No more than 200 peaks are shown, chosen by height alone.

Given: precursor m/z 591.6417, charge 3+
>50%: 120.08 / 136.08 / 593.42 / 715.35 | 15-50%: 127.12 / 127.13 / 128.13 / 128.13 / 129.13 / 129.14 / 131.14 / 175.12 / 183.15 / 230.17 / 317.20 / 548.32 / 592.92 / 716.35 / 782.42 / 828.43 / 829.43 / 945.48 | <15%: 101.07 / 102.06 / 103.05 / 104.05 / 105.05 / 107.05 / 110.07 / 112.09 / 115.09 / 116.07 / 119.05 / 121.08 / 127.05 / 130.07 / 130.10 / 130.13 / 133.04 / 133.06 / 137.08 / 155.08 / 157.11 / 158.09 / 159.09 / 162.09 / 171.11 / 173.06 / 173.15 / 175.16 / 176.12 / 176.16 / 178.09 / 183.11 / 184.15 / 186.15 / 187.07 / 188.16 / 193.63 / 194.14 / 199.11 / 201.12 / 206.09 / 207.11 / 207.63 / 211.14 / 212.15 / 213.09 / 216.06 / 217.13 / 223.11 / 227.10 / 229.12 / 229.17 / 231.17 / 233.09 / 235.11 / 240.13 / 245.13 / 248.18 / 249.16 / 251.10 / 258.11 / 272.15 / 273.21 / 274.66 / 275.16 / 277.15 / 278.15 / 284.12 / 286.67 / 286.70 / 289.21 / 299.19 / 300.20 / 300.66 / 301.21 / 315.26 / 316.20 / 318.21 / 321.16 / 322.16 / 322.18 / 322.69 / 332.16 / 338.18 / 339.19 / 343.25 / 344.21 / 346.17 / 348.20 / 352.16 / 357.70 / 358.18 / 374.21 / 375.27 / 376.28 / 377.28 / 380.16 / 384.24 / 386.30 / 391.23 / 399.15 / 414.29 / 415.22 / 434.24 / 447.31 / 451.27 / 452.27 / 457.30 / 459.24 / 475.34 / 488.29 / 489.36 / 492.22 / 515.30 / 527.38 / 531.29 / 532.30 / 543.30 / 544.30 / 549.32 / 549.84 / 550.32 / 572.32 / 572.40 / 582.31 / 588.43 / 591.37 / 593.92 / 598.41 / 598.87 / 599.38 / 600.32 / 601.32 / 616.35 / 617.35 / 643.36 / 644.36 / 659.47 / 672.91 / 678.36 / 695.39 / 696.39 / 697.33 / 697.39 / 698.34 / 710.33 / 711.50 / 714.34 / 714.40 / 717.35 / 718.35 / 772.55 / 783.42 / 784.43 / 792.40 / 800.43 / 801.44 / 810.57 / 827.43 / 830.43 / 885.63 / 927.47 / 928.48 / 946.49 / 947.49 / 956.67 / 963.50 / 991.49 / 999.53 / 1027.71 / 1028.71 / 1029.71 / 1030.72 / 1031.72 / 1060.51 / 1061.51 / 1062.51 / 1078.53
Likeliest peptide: [TMT6plex]-SPEGDIYSFPIYR
Match confidence: firm, 99%
Chemical formula: C80[13C]4H122N17[15N]O24
Calculated monoisotopic mass: 1771.8984 Da
Precursor mass error: +2.7 ppm
Fragment matches: y1 (175.12) | y2 (338.18) | y3 (451.27) | y4 (548.32) | y4++ (274.66) | y5 (695.39) | y5++ (348.20) | y6 (782.42) | y7 (945.48) | b1 (317.20) | b3 (543.30) | b4 (600.32) | b5 (715.35) | b6 (828.43) | b7 (991.49) | b8 (1078.53) | y1-H2O (157.11) | y1-NH3 (158.09) | y2-NH3 (321.16) | y3-NH3 (434.24) | y4-NH3 (531.29) | y5-NH3 (678.36) | y7-H2O (927.47) | b4-H2O (582.31) | b5-H2O (697.33) | b8-H2O (1060.51) | a1 (289.21) | a3 (515.30) | a4 (572.32) | a6 (800.43) | a7 (963.50) | internal-GD (173.06) | internal-PI-CO (183.15) | internal-EG (187.07) | internal-PE-CO (199.11) | internal-DI-CO (201.12) | internal-SF-CO (207.11) | internal-PI (211.14) | internal-FP-CO (217.13) | internal-YS-CO (223.11) | internal-PE (227.10) | internal-DI (229.12) | internal-YS-H2O (233.09) | internal-SF (235.11) | internal-FP (245.13) | internal-IY-CO (249.16) | internal-YS (251.10) | internal-IY (277.15) | internal-PEG (284.12) | internal-SFP (332.16) | internal-PIY (374.21) | internal-PEGD (399.15) | E immonium (102.06) | R-NH3 immonium (112.09) | F immonium (120.08) | Y immonium (136.08) | cleaved tag (230.17) | reporter ion (127.12) | reporter ion (127.13) | reporter ion (128.13) | reporter ion (128.13) | reporter ion (129.13) | reporter ion (129.14) | reporter ion (130.13) | reporter ion (131.14) | F immonium 13C (121.08) | Y immonium 13C (137.08) | y1 13C (176.12) | internal-PI-CO 13C (184.15) | internal-PI 13C (212.15) | cleaved tag 13C (231.17) | y4++ 13C (275.16) | b1 13C (318.21) | y2-NH3 13C (322.16) | y2 13C (339.19) | y3 13C (452.27) | y4-NH3 13C (532.30) | b3 13C (544.30) | y4 13C (549.32) | y4 13C2 (550.32) | b4 13C (601.32) | y5 13C (696.39) | y5 13C2 (697.39) | b5-H2O 13C (698.34) | b5 13C (716.35) | b5 13C2 (717.35) | b5 13C3 (718.35) | y6 13C (783.42) | y6 13C2 (784.43) | a6 13C (801.44) | b6 13C (829.43) | b6 13C2 (830.43) | y7 13C (946.49) | y7 13C2 (947.49) | b8-H2O 13C (1061.51) | b8-H2O 13C2 (1062.51)

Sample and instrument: Species of origin: Oreochromis niloticus niloticus. The enzyme used for digestion was trypsin. Fragmentation by HCD; spectra measured on Q Exactive.